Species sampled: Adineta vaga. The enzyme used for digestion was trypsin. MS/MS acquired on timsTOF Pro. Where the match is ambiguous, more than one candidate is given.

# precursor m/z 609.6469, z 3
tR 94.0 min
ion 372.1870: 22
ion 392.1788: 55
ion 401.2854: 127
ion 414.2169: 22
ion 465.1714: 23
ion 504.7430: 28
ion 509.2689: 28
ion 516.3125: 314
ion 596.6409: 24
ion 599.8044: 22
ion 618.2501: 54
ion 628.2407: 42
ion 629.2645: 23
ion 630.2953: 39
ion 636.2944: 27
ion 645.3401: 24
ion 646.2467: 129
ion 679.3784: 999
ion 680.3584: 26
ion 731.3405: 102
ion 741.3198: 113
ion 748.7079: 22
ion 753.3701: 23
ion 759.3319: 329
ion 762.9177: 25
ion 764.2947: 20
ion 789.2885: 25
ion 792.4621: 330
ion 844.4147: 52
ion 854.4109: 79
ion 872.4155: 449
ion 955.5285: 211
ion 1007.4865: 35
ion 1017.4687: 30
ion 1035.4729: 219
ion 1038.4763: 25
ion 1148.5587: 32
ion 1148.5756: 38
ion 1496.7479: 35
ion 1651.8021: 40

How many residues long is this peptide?
The peptide has 14 residues.

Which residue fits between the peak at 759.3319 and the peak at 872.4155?
A residue mass of 113.0841, that of leucine or isoleucine (L/I), matches the observed gap of 113.0836.

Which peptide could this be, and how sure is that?
EDTHYLLYIYDLLR, 99%

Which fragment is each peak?
392.18 (int(IYD)) | 401.29 (y3) | 414.22 (int(HYL)) | 465.17 (b4-H2O) | 516.31 (y4) | 618.25 (a5) | 628.24 (b5-H2O) | 646.25 (b5) | 679.38 (y5) | 731.34 (a6) | 741.32 (b6-H2O) | 759.33 (b6) | 792.46 (y6) | 844.41 (a7) | 854.41 (b7-H2O) | 872.42 (b7) | 955.53 (y7) | 1007.49 (a8) | 1017.47 (b8-H2O) | 1035.47 (b8) | 1148.56 (b9)